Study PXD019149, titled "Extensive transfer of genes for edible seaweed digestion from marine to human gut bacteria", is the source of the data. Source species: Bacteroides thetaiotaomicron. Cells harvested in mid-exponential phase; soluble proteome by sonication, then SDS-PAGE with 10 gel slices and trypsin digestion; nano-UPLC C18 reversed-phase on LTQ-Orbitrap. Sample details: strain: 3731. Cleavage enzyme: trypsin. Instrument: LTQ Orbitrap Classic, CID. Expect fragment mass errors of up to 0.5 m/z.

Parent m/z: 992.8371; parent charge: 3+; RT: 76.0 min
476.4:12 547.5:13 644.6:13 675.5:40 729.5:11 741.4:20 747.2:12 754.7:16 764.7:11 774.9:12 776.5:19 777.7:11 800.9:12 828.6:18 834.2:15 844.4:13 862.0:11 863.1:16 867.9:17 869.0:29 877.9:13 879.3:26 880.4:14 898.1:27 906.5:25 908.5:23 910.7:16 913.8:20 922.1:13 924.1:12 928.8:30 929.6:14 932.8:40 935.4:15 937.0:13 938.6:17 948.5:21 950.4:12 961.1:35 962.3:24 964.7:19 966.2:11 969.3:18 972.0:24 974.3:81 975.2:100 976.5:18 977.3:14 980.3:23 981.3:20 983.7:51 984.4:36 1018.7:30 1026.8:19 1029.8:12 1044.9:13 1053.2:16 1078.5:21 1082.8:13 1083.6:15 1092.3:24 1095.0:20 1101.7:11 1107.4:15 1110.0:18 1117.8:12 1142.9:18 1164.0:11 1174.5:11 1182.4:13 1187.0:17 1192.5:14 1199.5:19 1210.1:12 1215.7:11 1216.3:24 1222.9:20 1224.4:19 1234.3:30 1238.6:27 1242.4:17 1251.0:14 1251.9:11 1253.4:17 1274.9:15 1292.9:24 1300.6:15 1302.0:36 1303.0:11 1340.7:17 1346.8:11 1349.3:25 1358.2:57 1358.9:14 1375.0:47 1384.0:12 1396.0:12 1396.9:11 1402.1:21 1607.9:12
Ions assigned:
- y4, 476.4
- y5 +A, 547.5
- y6 +Q, 675.5
- y7 +T, 776.5
- y9 +EL, 1018.7
- y13++, 754.7
- y15++ +LN, 867.9
- y16++ +E, 932.8
- y18++ +LQ, 1053.2
- y20++ +EL, 1174.5
- y21++ +E, 1238.6
- y24++ +GSQ, 1375.0
- b15++, 877.9
- b16++ +G, 906.5
- b17++ +F, 980.3
- b21++, 1215.7
- b22++ +A, 1251.0
- b23++ +T, 1302.0
- b24++ +L, 1358.2
- b7-H2O, 741.4
- y22+++ or b15-H2O++, 869.0
Plausible peptides:
1. EVGSQEELLQELNREGFELTQATLSR (confidence 0.99)
Mods: none
Molecular formula: C126H206N36O47
Calculated mass: 2975.4836 Da
Error: +2.0 ppm
Matched intensity: 25%
Neutral mass: 2975.489 Da